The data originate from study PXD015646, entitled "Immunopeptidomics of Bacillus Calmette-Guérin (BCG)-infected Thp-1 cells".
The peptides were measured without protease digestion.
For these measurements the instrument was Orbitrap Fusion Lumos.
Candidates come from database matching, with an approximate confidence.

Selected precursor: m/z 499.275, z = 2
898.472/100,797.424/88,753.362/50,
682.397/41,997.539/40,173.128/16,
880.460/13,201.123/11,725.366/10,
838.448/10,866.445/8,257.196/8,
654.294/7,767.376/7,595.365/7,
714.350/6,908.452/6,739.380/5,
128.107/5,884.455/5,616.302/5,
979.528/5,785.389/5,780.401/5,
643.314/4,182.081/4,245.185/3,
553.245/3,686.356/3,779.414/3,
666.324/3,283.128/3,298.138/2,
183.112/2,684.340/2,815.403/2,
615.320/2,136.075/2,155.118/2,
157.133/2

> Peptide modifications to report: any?
Modifications to report: none.

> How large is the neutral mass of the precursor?
996.535 Da, calculated as (m/z − 1.00728) × 2.

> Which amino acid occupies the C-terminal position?
Residue: leucine or isoleucine (L/I).

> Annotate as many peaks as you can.
173.128 is a2 | 183.112 is b2-H2O | 201.123 is b2 | 245.185 is y2 | 298.138 is b3-H2O | 595.365 is y5 | 616.302 is b6 | 682.397 is y6 | 725.366 is a7 | 753.362 is b7 | 779.414 is y7-H2O | 780.401 is y7-NH3 | 797.424 is y7 | 838.448 is a8 | 866.445 is b8 | 880.460 is y8-H2O | 898.472 is y8 | 997.539 is prec

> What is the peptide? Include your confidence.
VTDSGRHIL (prob. 99%)